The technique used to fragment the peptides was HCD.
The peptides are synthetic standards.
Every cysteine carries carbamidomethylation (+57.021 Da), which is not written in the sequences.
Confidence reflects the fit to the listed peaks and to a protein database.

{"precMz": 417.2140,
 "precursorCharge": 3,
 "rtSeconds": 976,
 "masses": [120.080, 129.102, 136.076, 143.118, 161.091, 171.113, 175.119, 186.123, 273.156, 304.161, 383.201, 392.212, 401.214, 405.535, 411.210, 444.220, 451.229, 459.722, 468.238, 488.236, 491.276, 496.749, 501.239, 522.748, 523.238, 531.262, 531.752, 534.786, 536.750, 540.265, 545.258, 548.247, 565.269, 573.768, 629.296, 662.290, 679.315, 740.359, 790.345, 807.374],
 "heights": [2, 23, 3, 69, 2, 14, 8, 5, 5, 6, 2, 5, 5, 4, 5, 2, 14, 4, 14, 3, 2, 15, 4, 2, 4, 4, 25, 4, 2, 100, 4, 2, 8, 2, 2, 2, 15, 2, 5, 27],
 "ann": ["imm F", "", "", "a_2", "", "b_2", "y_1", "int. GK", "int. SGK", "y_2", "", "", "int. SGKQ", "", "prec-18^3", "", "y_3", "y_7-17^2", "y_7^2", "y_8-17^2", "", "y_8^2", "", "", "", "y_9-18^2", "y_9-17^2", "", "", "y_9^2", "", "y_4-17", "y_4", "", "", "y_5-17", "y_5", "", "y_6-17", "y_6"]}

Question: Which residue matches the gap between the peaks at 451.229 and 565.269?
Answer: The interval measures 114.040 and matches asparagine (N), residue mass 114.043.

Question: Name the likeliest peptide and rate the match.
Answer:
#1 GLSGKQNNFER: near certain, 99%

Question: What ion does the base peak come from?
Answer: The signal at m/z 540.265 corresponds to y_9^2, namely the last 9 residues (SGKQNNFER), charge 2+.

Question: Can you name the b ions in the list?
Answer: b2.

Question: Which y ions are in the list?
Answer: y1, y2, y3, y4, y5, y6, y7, y8 and y9.

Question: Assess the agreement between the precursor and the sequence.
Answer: Since the calculated m/z is 417.2143, the error works out to -0.7 ppm.